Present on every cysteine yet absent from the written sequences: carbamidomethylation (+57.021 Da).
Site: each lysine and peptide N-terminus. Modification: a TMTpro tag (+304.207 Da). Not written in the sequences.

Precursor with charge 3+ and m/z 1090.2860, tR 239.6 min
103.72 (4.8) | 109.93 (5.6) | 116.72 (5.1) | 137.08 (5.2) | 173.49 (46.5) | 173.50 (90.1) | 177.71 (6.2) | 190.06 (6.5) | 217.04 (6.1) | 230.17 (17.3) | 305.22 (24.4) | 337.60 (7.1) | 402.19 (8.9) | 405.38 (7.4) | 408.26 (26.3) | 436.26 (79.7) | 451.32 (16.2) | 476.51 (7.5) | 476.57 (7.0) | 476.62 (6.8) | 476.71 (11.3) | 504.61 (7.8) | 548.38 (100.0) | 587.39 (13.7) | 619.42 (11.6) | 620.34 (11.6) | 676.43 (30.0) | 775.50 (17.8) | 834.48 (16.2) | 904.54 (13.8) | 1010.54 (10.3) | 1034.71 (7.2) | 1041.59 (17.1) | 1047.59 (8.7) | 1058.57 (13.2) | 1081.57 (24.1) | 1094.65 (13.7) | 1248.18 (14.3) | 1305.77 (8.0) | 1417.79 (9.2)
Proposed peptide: MPSFGVSAPGKPSLEASLEVGAPK [99%]
Elemental formula: C129[13C]21H245N29[15N]6O42S | Calculated mass: 3267.8359 Da | Intensity explained: 56% | Bonds covered: 12 of 23 | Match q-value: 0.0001 | From protein: AHNAK nucleoprotein 2 (Ahnak2, A0A7N9VR94) | Organism: Mus musculus
Peaks accounted for: 305.22 cleaved tag; 408.26 a1+; 436.26 b1+; 451.32 y1+; 548.38 y2+; 587.39 internal-PGK; 619.42 y3+; 620.34 b3+; 676.43 y4+; 775.50 y5+; 834.48 b11++; 904.54 y6+; 1010.54 b7+; 1047.59 b15++; 1081.57 b8+; 1094.65 y16++

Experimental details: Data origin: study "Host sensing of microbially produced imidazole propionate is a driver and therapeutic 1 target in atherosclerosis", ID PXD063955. Species of origin: Mus musculus. The enzyme used for digestion was trypsin. The instrument was Orbitrap Fusion, and the fragmentation method was HCD.